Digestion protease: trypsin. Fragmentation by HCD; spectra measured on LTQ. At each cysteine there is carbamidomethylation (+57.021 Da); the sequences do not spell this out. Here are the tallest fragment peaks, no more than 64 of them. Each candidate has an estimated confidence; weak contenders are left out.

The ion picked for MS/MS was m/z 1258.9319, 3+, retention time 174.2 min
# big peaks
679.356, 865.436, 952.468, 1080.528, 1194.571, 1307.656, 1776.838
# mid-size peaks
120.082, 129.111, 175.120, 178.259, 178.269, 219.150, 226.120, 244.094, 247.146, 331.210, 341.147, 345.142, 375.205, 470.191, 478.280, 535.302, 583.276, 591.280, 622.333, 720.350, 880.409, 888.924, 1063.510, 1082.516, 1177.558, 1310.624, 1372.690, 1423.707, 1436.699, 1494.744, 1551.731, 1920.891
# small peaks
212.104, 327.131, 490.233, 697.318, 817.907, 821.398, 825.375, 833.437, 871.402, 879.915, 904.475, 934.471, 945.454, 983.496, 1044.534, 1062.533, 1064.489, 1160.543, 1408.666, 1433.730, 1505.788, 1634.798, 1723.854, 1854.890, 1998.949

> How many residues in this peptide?
35 residues in total.

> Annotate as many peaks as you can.
175.12 [y1]; 331.21 [y3]; 478.28 [y4]; 535.30 [y5]; 622.33 [y6]; 679.36 [y7]; 865.44 [y8]; 952.47 [y9]; 1080.53 [y10]; 1194.57 [y11]; 1307.66 [y12]; 1436.70 [y13]; 1551.73 [y14]; 1776.84 [y16]; 888.92 [y16^2]; 1920.89 [y18]; 247.15 [b2]; 375.21 [b3]; 490.23 [b4]; 591.28 [b5]; 945.45 [b8]; 1082.52 [b9]; 1310.62 [b11]; 1423.71 [b12]; 1494.74 [b13]; 1723.85 [b16]; 1854.89 [b17]; 1998.95 [b19]; 1063.51 [y10-NH3]; 879.92 [y16-H2O^2]; 880.41 [y16-NH3^2]; 1634.80 [b15-H2O]; 817.91 [b15-H2O^2]; 219.15 [a2]; 226.12 [int PQ]; 244.09 [int QD]; 327.13 [int QDT-H2O]; 341.15 [int PQD]; 345.14 [int QDT]; 470.19 [int PQDE]; 583.28 [int PQDEI]; 697.32 [int PQDEIN]; 720.35 [int PWAHLD]; 120.08 [immonium F]

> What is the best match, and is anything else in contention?
- FVQDTPWAHLDIAGTAMGSPQDEINQSWGSGFGVR (confident, 99%)

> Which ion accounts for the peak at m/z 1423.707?
At m/z 1423.707: b12, corresponding to the first 12 residues (FVQDTPWAHLDI), charge 1+.

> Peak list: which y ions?
y1, y3, y4, y5, y6, y7, y8, y9, y10, y11, y12, y13, y14, y16 and y18.

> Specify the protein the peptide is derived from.
Probable cytosol aminopeptidase (pepA, Q2KA77), residues 450 to 484.

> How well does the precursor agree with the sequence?
Since the calculated m/z is 1258.9250, the error works out to +5.5 ppm.